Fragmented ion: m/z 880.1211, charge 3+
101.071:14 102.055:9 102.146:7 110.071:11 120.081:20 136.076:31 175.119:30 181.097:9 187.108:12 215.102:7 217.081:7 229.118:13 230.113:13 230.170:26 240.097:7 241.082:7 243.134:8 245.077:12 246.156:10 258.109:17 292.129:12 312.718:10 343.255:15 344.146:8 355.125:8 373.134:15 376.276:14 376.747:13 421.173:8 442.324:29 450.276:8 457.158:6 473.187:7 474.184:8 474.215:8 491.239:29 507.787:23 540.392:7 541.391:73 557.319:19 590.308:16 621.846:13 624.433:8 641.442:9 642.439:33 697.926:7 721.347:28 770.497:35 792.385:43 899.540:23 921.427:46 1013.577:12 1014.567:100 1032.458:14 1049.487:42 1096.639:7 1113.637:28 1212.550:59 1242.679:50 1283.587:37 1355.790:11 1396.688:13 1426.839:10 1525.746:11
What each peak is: 175.119 y1+ +R; 246.156 y2+ +A; 491.239 y4+ +NM; 590.308 y5+ +V; 721.347 y6+ +M; 792.385 y7+ +A; 921.427 y8+ +E; 1049.487 y9+ +Q; 1212.550 y10+ +Y; 1283.587 y11+ +A; 343.255 b1+ +[+229.1629]-L; 442.324 b2+ +V; 541.391 b3+ +V; 642.439 b4+ +T; 770.497 b5+ +Q; 899.540 b6+ +E; 1014.567 b7+ +D; 1113.637 b8+ +V; 1242.679 b9+ +E; 474.215 y4-NH3+; 1032.458 y9-NH3+; 624.433 b4-H2O+; 187.108 int DV-CO; 215.102 int DV; 217.081 int ED-CO; 229.118 int VE; 230.113 int TQ; 240.097 int QE-H2O; 243.134 int EL; 245.077 int ED; 258.109 int QE; 292.129 int YQ; 344.146 int EDV; 355.125 int QED-H2O; 373.134 int QED; 421.173 int YQE; 473.187 int EDVE; 474.184 int TQED; 101.071 immonium Q; 102.055 immonium E; 136.076 immonium Y; 230.170 tag ion
Proposed peptides: {"[+229.1629]-LVVTQEDVELAYQEAMVNMAR": 0.99}
PTMs: a TMT 6/10/11-plex tag on the N-terminus
Formula: C111[13C]4H189N28[15N]O37S2
Precursor mass error: +2.6 ppm
Bond coverage: 19 of 20
Protein: Selenide, water dikinase 1 (Sephs1, A6JLZ9)
Protein positions: 226-246
Organism: Rattus norvegicus
Stretches of unproven order: N18-M19

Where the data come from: Species of origin: Rattus norvegicus. Conditions of this sample: strain: INS-1E; material: cell lysate; medium: Krebs-Ringer bicarbonate HEPES buffer; extract: TiO2 phosphopeptide-enriched; multiplexed conditions: high glucose 16.7 mM and low glucose 2.5 mM at 5, 30 and 60 min. The proteins underwent trypsin digestion. The spectra were recorded on LTQ Orbitrap Elite.